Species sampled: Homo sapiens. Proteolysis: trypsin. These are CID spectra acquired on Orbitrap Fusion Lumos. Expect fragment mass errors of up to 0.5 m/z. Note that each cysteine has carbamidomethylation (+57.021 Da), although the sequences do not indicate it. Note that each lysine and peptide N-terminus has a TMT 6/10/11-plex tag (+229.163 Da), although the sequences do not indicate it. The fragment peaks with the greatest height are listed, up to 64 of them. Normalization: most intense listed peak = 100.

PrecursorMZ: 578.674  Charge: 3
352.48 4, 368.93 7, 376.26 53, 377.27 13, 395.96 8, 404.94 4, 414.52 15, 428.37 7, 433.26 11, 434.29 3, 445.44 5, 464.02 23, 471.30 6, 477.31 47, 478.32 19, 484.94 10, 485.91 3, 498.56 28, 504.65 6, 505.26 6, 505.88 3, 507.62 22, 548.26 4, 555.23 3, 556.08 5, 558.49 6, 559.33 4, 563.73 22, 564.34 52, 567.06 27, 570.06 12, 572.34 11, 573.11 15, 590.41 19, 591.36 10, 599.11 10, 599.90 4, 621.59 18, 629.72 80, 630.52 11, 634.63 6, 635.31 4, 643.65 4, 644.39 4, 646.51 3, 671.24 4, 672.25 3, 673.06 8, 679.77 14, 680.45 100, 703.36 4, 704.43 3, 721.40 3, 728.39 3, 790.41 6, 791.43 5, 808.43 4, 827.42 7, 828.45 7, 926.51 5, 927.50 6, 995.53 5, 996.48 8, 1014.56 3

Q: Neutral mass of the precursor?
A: Take the m/z, subtract 1.00728, multiply what remains by 3, and you get 1733.000 Da.

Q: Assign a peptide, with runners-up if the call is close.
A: QIPCVVSMLTK
Assignment confidence: 99%

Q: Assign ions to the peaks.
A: {"y1": 376.26, "y1 isotope": 377.27, "y5-H2O++": 395.96, "b5++": 414.52, "b6++": 464.02, "b2": 471.30, "y2": 477.31, "y2 isotope": 478.32, "b7-H2O++": 498.56, "b7++": 507.62, "b8-H2O++": 563.73, "y3": 590.41, "b9++": 629.72, "y4": 721.40, "b4": 728.39, "y5": 808.43, "b5": 827.42, "b6": 926.51}

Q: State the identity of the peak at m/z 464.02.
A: At m/z 464.02: b6++, corresponding to the first 6 residues (QIPCVV), charge 2+.

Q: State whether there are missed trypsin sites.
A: Count: 0.